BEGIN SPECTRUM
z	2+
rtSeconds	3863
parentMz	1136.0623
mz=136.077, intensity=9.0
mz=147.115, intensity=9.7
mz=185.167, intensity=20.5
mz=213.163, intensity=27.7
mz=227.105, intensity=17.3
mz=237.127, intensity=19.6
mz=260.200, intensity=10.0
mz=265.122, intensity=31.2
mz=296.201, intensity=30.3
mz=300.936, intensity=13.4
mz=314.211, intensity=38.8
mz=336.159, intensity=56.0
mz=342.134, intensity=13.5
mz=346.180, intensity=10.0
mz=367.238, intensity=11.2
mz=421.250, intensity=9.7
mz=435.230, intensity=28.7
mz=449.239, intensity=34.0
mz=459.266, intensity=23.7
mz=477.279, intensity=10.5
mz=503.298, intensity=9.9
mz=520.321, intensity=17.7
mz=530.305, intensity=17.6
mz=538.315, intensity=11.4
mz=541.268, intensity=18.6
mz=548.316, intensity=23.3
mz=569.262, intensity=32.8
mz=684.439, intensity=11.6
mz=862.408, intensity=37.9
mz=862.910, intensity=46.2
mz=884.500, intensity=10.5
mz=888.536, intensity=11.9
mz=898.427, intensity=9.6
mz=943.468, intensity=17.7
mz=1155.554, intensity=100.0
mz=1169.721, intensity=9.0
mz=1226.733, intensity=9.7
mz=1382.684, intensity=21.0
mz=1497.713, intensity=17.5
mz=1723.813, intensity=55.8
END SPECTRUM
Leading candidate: LVTYAPEN[+0.9840]GGLPDFEEFMLK
Est. probability: 0.50
Also possible: LVTYAPEN[+0.9840]GGIPDFEEFMLK, probability 0.50
Precursor neutral mass: 2270.110 Da
Labelled peaks, taking the likeliest candidate:
136.077 Y immonium
147.115 y1
185.167 a2
213.163 b2
227.105 internal-PE
237.127 internal-TY-CO
260.200 y2
265.122 internal-TY
296.201 b3-H2O
314.211 b3
336.159 internal-TYA
342.134 internal-PEN[+0.9840]
435.230 internal-VTYA
459.266 b4-H2O
477.279 b4
520.321 a5
530.305 b5-H2O
538.315 y4
548.316 b5
569.262 internal-PEN[+0.9840]GGL
862.408 y15++
862.910 y15++ 13C
943.468 y7
1155.554 y9
1382.684 y12
1497.713 y13
1723.813 y15

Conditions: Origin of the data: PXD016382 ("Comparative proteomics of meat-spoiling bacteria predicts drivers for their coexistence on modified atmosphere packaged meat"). Experimental condition: material: bacterial cells; medium: meat simulation medium; time: exponential growth phase. The digesting enzyme was trypsin. Recorded with HCD fragmentation (instrument: Q Exactive HF-X).